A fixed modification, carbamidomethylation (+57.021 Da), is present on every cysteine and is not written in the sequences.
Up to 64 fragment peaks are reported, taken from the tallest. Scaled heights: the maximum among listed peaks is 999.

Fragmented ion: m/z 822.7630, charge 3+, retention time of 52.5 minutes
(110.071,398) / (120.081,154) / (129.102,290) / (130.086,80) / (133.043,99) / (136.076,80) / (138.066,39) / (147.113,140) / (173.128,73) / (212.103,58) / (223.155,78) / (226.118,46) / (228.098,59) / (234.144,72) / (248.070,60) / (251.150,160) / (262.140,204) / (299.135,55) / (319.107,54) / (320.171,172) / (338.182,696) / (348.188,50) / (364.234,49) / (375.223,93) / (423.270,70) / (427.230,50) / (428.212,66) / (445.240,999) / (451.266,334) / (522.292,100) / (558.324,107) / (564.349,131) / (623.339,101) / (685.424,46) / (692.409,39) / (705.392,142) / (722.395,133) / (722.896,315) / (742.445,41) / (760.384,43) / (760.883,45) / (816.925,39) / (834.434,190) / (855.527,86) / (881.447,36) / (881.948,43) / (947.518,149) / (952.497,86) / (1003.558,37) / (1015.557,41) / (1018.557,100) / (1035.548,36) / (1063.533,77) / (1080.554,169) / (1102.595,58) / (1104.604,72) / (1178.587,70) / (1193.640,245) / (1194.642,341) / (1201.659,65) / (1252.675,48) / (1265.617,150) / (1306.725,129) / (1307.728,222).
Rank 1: KKLDSLGLCSVSCALEFIPNSK 99%
PTMs: only the fixed ones | Molecular formula: C107H180N28O34S2 | Precursor error: +0.5 ppm | Bond coverage: 17 of 21 | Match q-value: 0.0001 | Order taken from the database: L3-L6
Peak assignments: immonium F 120.081, b2^2 129.102, y1-NH3 130.086, immonium C(cam) 133.043, y1 147.113, y2 234.144, PNS internal 299.135, SCA internal 319.107, y3 348.188, y4-H2O 427.230, y4-NH3 428.212, y4 445.240, y5 558.324, b6 685.424, y6 705.392, b7 742.445, b14^2 760.384, b14^2 M+1 760.883, b15^2 816.925, y7 834.434, b8 855.527, b16^2 881.447, b16^2 M+1 881.948, y8 947.518, b9 1015.557, y9 1018.557, b10 1102.595, y10 1178.587, b11 1201.659, y11 1265.617

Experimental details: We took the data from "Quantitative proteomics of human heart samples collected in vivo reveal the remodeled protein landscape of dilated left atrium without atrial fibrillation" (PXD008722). Organism(s): Homo sapiens. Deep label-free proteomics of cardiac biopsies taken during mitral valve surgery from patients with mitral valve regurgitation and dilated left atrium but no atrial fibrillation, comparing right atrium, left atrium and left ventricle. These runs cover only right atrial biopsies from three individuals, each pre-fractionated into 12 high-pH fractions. The sample: material: right atrium biopsy; clinical group: mitral valve regurgitation; fraction: 5. Peptides were produced with trypsin as the protease. Mass spectrometer: Q Exactive. Fragmentation method: HCD.